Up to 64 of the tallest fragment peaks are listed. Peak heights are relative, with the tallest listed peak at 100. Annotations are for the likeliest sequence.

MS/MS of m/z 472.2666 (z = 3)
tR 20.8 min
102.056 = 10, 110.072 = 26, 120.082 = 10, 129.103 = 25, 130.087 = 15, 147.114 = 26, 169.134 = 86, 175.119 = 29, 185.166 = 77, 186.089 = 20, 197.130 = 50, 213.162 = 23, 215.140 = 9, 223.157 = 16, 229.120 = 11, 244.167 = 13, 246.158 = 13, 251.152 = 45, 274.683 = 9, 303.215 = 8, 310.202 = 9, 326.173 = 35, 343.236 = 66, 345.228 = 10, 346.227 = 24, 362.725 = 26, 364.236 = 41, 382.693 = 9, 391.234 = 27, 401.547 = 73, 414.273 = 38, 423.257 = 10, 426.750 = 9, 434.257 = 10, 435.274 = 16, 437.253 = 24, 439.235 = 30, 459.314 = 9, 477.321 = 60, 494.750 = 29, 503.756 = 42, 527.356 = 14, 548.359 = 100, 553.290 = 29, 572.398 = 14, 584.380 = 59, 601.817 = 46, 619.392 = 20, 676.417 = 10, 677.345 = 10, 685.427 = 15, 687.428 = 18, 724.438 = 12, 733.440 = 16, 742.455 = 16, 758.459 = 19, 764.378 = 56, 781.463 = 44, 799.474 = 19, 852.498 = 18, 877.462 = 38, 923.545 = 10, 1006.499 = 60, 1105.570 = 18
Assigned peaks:
* 175.119 = y1 +R
* 303.215 = y2 +K
* 434.257 = y3 +M
* 677.345 = y5 +NE
* 764.378 = y6 +S
* 382.693 = y6++
* 877.462 = y7 +I
* 439.235 = y7++
* 1006.499 = y8 +E
* 503.756 = y8++
* 1105.570 = y9 +V
* 553.290 = y9++
* 601.817 = y10++ +P
* 401.547 = y10+++
* 213.162 = b2 +VL
* 852.498 = b8
* 494.750 = y8-H2O++
* 185.166 = a2
* 326.173 = PVE internal
* 102.056 = imm(E)
Peptide: VLPVEISNEMKR - very strong, 99%
Modifications: none
Monoisotopic mass: 1413.7650 Da
Error: +9.2 ppm
Intensity explained: 37%
Precursor neutral mass: 1413.778 Da
Residues whose order the peaks leave open: V1-L2

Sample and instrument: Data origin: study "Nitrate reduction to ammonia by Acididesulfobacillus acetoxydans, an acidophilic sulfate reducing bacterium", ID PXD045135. Biological source: Acididesulfobacillus acetoxydans. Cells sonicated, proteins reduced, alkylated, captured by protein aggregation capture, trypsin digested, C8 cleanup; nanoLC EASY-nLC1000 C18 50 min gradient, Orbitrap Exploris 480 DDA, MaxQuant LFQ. Experimental condition: strain: DSM 29876; material: cells; medium: anoxic basal medium with glycerol and yeast extract; time: mid-exponential phase; treatment: nitrate as electron acceptor (20 mM nitrate). Digestion: trypsin. The measurements used Orbitrap Exploris 480 as the mass spectrometer and HCD for fragmentation.